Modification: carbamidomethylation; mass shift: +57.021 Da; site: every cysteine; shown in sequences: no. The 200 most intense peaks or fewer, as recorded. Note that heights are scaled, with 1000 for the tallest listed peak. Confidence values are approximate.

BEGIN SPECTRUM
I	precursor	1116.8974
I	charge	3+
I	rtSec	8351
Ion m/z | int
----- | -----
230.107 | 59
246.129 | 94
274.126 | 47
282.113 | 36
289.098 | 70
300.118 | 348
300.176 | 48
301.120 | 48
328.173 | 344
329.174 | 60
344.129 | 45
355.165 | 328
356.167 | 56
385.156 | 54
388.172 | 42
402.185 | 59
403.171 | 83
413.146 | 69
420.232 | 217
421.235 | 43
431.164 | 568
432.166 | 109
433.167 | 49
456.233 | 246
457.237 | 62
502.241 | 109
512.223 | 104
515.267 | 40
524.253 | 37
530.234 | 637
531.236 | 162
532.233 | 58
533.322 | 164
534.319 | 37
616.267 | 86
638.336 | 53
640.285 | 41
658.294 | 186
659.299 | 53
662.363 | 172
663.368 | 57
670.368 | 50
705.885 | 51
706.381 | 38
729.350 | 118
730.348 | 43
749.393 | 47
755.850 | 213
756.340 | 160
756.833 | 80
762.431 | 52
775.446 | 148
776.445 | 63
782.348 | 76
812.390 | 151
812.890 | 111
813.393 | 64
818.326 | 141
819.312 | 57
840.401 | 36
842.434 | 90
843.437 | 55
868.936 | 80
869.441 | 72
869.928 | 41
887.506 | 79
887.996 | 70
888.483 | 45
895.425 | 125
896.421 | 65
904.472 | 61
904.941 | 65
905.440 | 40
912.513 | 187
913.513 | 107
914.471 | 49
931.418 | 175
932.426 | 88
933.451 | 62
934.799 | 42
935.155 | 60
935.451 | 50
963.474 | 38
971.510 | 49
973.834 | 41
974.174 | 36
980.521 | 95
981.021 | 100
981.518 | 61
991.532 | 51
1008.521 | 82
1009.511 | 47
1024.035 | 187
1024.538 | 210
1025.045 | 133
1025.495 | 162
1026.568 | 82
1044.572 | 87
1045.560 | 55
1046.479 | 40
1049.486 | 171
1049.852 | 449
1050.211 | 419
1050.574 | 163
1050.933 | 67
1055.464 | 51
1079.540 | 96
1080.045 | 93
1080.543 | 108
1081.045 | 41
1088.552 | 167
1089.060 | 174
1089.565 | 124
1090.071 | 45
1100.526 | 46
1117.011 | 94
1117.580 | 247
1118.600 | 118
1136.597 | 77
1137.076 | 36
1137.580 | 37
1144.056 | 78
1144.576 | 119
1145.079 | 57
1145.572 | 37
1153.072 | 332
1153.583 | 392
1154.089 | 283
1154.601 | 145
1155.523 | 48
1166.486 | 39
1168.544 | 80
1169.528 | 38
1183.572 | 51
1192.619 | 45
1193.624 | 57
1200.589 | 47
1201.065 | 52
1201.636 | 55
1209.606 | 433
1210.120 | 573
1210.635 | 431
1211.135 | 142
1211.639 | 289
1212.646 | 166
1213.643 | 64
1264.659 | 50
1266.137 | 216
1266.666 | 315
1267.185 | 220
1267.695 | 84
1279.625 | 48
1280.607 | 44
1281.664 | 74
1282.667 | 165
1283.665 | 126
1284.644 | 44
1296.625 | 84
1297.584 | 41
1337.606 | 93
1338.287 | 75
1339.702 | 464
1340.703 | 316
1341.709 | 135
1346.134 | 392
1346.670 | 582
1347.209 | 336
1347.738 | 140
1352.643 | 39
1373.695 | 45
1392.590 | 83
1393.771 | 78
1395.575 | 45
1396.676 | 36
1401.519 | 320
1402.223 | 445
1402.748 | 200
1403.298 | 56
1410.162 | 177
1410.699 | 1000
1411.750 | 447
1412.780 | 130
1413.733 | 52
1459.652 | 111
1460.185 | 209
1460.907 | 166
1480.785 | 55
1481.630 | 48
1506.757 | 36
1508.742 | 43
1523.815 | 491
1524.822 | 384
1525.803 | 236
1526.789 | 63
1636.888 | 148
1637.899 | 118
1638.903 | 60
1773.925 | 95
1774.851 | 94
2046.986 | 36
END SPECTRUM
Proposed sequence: SDPMVQCIIEESGEHIIAGAGELHLEICLK (99%)
Modifications: only the fixed ones; Error: +15.0 ppm; Cleavages seen: 21 of 29; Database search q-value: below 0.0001; Source protein: Elongation factor 2 (EEF2, P13639); Location: 530-559; Species: Homo sapiens; Precursor neutral mass: 3347.670 Da; Order not fixed by the main ion series: S1-P3, G13-E14, A20-L23, C28-K30
Peak labels: [(420.232, "y3"), (533.322, "y4"), (662.363, "y5"), (775.446, "y6"), (912.513, "y7"), (1282.667, "y11"), (1339.702, "y12"), (670.368, "y12++"), (705.885, "y13++"), (1523.815, "y14"), (762.431, "y14++"), (1636.888, "y15"), (887.506, "y16++"), (980.521, "y18++"), (1024.035, "y19++"), (1088.552, "y20++"), (1153.072, "y21++"), (1209.606, "y22++"), (1266.137, "y23++"), (300.118, "b3"), (431.164, "b4"), (530.234, "b5"), (658.294, "b6"), (818.326, "b7"), (931.418, "b8"), (1136.597, "y9-H2O"), (1193.624, "y10-H2O"), (971.510, "y18-H2O++"), (1079.540, "y20-H2O++"), (1144.056, "y21-H2O++"), (1144.576, "y21-NH3++"), (282.113, "b3-H2O"), (413.146, "b4-H2O"), (512.223, "b5-H2O"), (640.285, "b6-H2O"), (1155.523, "b10-H2O"), (1025.495, "b19-NH3++"), (403.171, "a4"), (502.241, "a5"), (328.173, "internal PMV"), (344.129, "internal DPM"), (388.172, "internal VQC"), (402.185, "internal QCI"), (456.233, "internal PMVQ"), (515.267, "internal QCII"), (616.267, "internal PMVQC"), (729.350, "internal PMVQCI"), (301.120, "b3 iso1"), (329.174, "internal PMV iso1"), (421.235, "y3 iso1"), (432.166, "b4 iso1"), (433.167, "b4 iso2"), (457.237, "internal PMVQ iso1"), (531.236, "b5 iso1"), (659.299, "b6 iso1"), (663.368, "y5 iso1"), (706.381, "y13++ iso1"), (730.348, "internal PMVQCI iso1"), (776.445, "y6 iso1"), (913.513, "y7 iso1"), (932.426, "b8 iso1"), (981.021, "y18++ iso1"), (981.518, "y18++ iso2"), (1024.538, "y19++ iso1"), (1025.045, "y19++ iso2"), (1080.045, "y20-H2O++ iso1"), (1080.543, "y20-H2O++ iso2"), (1081.045, "y20-H2O++ iso3"), (1089.060, "y20++ iso1"), (1089.565, "y20++ iso2"), (1090.071, "y20++ iso3"), (1145.079, "y21-NH3++ iso1"), (1145.572, "y21-NH3++ iso2"), (1153.583, "y21++ iso1"), (1154.089, "y21++ iso2"), (1283.665, "y11 iso1"), (1340.703, "y12 iso1"), (1341.709, "y12 iso2"), (1524.822, "y14 iso1"), (1637.899, "y15 iso1"), (1638.903, "y15 iso2")]

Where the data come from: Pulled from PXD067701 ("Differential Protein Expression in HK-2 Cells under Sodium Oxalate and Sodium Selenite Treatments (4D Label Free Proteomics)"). In terms of species, the sample is from Homo sapiens. Recorded for this sample: strain: HK-2; material: cells. Proteolytic enzyme: trypsin. Instrument: Q Exactive (fragmentation by HCD).